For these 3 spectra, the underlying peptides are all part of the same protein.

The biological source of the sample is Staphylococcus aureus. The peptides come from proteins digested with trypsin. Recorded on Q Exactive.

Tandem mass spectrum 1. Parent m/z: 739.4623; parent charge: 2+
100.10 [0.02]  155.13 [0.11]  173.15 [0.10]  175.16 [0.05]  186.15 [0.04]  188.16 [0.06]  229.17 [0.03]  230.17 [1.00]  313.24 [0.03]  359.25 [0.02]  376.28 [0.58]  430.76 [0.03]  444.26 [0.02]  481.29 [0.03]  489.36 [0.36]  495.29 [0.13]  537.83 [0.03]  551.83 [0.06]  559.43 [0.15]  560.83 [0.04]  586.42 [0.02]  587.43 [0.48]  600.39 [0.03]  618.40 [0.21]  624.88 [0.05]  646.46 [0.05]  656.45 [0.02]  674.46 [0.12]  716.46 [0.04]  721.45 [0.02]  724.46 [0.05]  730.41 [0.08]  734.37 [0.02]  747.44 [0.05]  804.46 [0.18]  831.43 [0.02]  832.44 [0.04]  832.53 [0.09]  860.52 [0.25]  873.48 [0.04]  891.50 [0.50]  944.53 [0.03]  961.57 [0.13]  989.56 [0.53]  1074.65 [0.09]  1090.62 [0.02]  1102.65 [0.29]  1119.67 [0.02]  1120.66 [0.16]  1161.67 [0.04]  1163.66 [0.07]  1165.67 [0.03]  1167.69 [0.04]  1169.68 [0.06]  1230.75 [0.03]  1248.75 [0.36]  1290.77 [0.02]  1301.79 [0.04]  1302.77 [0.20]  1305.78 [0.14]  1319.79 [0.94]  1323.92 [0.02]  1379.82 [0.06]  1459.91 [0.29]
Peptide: (tmt)-K(tmt)SGEEIK(tmt)
Confidence: 0.99
Peak labels:
230.17,cleaved tag
359.25,y_1-NH3
376.28,y_1
430.76,b_4 2+
489.36,y_2
495.29,b_5 2+
551.83,b_6 2+
559.43,a_1
587.43,b_1
600.39,y_3-H2O
618.40,y_3
646.46,a_2
656.45,b_2-H2O
674.46,b_2
747.44,y_4
804.46,y_5
832.53,a_4
860.52,b_4
873.48,y_6-H2O
891.50,y_6
961.57,a_5
989.56,b_5
1074.65,a_6
1102.65,b_6

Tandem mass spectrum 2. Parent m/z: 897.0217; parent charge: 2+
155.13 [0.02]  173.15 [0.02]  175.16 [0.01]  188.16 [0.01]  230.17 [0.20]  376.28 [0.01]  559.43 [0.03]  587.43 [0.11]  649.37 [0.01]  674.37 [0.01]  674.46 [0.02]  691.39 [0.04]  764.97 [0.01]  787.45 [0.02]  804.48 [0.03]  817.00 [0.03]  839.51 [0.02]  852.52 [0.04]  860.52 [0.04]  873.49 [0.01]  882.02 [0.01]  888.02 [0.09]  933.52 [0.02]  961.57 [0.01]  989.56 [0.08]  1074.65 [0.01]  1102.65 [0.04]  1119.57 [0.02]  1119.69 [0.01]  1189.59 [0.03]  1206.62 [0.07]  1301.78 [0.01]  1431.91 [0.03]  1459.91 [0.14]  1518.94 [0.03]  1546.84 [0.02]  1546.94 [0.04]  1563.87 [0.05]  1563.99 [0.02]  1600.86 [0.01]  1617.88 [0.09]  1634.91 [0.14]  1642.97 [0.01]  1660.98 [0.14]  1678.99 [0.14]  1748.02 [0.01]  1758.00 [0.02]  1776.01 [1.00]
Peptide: (tmt)-K(tmt)SGEEIK(tmt)SNN
Confidence: 0.99
Peak labels:
230.17,cleaved tag
559.43,a_1
587.43,b_1
674.37,y_4-NH3
674.46,b_2
691.39,y_4
764.97,b_8-H2O 2+
787.45,y_5-NH3
804.48,y_5
860.52,b_4
888.02,parent-H2O 2+
933.52,y_6
961.57,a_5
989.56,b_5
1074.65,a_6
1102.65,b_6
1119.57,y_8
1189.59,y_9-NH3
1206.62,y_9
1431.91,a_7
1459.91,b_7
1518.94,a_8
1546.94,b_8
1642.97,b_9-H2O
1660.98,b_9

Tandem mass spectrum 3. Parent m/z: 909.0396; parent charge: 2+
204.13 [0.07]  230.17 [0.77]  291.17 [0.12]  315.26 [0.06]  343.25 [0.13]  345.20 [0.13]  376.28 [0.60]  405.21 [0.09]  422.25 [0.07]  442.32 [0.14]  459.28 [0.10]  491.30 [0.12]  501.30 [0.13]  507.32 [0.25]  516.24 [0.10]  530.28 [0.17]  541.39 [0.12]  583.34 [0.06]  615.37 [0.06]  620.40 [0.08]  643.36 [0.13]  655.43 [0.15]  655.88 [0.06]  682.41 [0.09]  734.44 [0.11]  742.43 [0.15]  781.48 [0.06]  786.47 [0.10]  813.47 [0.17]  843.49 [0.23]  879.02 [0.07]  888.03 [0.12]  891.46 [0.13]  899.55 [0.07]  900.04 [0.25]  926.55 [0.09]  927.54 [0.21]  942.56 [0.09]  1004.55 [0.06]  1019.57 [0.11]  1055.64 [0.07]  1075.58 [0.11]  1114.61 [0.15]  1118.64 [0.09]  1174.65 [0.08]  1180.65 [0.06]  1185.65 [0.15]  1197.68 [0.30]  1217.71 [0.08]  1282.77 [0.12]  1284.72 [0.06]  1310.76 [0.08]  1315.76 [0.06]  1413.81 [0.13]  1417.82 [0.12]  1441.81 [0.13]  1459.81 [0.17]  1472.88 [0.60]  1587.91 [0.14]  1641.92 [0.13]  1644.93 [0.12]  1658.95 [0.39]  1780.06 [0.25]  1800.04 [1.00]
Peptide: (tmt)-DRVVVEGVNIMK(tmt)
Confidence: 0.99
Peak labels:
230.17,cleaved tag
345.20,b_1
376.28,y_1
501.30,b_2
507.32,y_2
583.34,b_3-NH3
620.40,y_3
655.88,b_10 2+
682.41,b_4-NH3
734.44,y_4
781.48,b_5-NH3
899.55,a_6
900.04,parent-H2O 2+
927.54,b_6
1019.57,y_7
1118.64,y_8
1180.65,b_9-NH3
1197.68,b_9
1217.71,y_9
1282.77,a_10
1310.76,b_10
1413.81,a_11
1441.81,b_11
1472.88,y_11

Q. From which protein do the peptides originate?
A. Large ribosomal subunit protein uL24 (rplX, P60734).

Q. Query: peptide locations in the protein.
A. DRVVVEGVNIMK (31-42), KSGEEIK (96-102), KSGEEIKSNN (96-105).

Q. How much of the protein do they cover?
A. 22 of the 105 residues, or 21%.